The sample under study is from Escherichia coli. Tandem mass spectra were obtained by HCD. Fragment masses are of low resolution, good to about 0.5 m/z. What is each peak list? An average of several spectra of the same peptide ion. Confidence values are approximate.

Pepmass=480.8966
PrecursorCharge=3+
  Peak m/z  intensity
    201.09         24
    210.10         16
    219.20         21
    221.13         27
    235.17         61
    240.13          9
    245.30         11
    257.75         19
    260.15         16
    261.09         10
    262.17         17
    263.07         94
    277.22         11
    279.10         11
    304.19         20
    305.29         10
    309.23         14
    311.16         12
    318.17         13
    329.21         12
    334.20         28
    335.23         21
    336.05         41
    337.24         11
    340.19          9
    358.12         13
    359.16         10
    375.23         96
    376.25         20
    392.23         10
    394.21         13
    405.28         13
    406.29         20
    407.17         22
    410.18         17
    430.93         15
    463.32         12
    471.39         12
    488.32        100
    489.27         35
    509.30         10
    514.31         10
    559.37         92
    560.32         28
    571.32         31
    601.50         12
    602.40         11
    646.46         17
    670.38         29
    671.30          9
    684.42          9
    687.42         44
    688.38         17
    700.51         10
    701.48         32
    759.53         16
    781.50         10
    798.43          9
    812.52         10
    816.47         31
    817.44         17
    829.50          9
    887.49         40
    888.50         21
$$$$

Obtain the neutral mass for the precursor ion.
The value is 1439.668 Da, the product of (m/z − 1.00728) and 3.

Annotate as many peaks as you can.
b2 (221.13), y2 (304.19), b3-H2O (318.17), b3 (336.05), y3 (375.23), y3 13C (376.25), b4 (407.17), y4 (488.32), y4 13C (489.27), y5 (559.37), y5 13C (560.32), y6 (687.42), y6 13C (688.38), y7 (816.47), y7 13C (817.44), y8 (887.49), y8 13C (888.50)

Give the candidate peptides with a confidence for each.
GYDAFAEQALAER
Confidence: confident, 99%

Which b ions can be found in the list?
b2, b3 and b4.